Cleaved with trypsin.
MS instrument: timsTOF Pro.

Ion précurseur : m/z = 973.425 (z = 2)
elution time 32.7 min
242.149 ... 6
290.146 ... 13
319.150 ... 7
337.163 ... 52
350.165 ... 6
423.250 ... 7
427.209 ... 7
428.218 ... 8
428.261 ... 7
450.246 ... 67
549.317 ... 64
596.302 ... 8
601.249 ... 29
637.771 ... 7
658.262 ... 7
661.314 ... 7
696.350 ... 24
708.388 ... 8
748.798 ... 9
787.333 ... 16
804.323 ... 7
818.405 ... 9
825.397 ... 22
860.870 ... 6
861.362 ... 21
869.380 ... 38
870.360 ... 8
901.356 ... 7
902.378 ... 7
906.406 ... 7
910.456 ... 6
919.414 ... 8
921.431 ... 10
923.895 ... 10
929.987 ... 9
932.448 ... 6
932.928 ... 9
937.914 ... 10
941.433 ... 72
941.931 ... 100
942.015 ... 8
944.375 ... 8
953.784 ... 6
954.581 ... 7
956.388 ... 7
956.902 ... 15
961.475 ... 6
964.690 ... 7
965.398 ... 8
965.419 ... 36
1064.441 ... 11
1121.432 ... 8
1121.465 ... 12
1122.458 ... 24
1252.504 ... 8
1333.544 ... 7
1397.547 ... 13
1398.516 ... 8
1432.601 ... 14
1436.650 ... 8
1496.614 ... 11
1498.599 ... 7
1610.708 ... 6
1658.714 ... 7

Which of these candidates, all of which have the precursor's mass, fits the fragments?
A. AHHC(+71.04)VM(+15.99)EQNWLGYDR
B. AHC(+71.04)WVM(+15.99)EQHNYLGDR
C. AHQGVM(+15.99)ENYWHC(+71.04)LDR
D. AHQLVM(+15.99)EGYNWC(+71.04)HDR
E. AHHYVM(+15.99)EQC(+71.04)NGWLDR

AHQLVM(+15.99)EGYNWC(+71.04)HDR (D). The b and y ion matches total 3 for A, 4 for B, 4 for C, 16 for D and 3 for E.

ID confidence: confident, 99%
Peaks accounted for:
  242.149 internal QL
  290.146 y2
  319.150 b3-H2O
  337.163 b3
  427.209 y3
  450.246 b4
  549.317 b5
  601.249 y4
  696.350 b6
  748.798 y11++
  787.333 y5
  825.397 b7
  860.870 y13-NH3++
  869.380 y13++
  937.914 y14++
  941.433 prec-CH4SO++
  941.931 prec-CH4SO++ iso1
  1064.441 y7
  1121.465 y8
  1333.544 y10-CH4SO
  1397.547 y10
  1496.614 y11